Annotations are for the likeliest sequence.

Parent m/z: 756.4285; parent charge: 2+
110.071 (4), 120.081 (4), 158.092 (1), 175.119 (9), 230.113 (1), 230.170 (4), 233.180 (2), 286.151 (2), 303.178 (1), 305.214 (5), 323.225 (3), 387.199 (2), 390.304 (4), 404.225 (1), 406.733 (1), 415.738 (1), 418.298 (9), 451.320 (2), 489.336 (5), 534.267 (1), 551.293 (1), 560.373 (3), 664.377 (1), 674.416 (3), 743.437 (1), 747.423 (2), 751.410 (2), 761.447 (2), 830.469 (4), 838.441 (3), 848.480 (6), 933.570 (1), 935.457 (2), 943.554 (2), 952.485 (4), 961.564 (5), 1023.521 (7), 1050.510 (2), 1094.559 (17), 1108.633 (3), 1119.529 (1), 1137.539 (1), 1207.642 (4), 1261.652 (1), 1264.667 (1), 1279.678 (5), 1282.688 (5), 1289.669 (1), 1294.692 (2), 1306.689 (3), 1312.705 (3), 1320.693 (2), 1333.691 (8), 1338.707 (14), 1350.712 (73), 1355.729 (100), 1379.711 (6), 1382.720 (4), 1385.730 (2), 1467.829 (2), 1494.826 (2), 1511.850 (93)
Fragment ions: [(175.119, "y1"), (303.178, "y2"), (404.225, "y3"), (551.293, "y4"), (664.377, "y5"), (751.410, "y6"), (838.441, "y7"), (952.485, "y8"), (1023.521, "y9"), (1094.559, "y10"), (418.298, "b1"), (489.336, "b2"), (560.373, "b3"), (674.416, "b4"), (761.447, "b5"), (848.480, "b6"), (961.564, "b7"), (1108.633, "b8"), (158.092, "y1-NH3"), (286.151, "y2-NH3"), (387.199, "y3-NH3"), (534.267, "y4-NH3"), (935.457, "y8-NH3"), (743.437, "b5-H2O"), (830.469, "b6-H2O"), (943.554, "b7-H2O"), (390.304, "a1"), (933.570, "a7"), (747.423, "prec-H2O^2"), (1511.850, "prec"), (120.081, "F immonium"), (305.214, "cleaved tag")]
Ranking:
#1 (tmtpro)-LAANSSLFTQR: confident, 99%
Mods: a TMTpro tag on the N-terminus
Calculated mass: 1510.8428 Da
Mass error: -0.3 ppm
Explained intensity: 44%
Bonds covered: 10 of 10
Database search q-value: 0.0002
From protein: Citron rho-interacting kinase (Cit, E9PSL7)
Protein positions: 831-841
Taxon: Rattus norvegicus
Observed mass: 1510.842 Da
Stretches of unproven order: none

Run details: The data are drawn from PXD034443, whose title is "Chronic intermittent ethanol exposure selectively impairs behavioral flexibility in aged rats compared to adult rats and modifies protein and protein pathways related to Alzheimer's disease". Source organism: Rattus norvegicus. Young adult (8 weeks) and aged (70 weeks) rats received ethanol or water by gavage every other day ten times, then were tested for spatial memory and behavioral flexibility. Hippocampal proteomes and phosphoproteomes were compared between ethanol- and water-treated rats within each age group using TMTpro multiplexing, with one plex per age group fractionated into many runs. Conditions of this sample: material: hippocampus; time: young adult (8 weeks old at start); tmt mix: ethanol gavage and water gavage rats; fraction: 13. Peptides were generated by digestion with trypsin. Acquisition instrument: Q Exactive HF.